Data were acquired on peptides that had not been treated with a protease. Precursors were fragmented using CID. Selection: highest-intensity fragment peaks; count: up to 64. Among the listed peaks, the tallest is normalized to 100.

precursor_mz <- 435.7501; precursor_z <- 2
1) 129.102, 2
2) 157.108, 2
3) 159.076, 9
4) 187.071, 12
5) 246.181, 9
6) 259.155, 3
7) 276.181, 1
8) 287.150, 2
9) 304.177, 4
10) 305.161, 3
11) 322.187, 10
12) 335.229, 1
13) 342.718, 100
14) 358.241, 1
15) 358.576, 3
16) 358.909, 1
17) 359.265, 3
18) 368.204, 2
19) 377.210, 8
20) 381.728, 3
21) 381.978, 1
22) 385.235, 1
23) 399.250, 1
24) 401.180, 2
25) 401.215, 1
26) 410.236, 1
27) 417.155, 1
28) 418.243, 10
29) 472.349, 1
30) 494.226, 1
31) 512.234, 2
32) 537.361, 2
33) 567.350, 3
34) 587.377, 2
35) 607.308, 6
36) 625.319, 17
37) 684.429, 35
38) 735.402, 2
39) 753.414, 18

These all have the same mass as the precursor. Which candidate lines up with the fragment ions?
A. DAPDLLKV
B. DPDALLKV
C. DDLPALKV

Answer: A (DAPDLLKV). Matching the b and y ions to the spectrum gives 11 for A, 7 for B and 6 for C.

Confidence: 99%
Explained peaks: [(246.181, "y2"), (359.265, "y3"), (472.349, "y4"), (587.377, "y5"), (684.429, "y6"), (342.718, "y6^2"), (187.071, "b2"), (512.234, "b5"), (625.319, "b6"), (753.414, "b7"), (377.210, "b7^2"), (494.226, "b5-H2O"), (607.308, "b6-H2O"), (735.402, "b7-H2O"), (368.204, "b7-H2O^2"), (159.076, "a2"), (567.350, "int PDLLK")]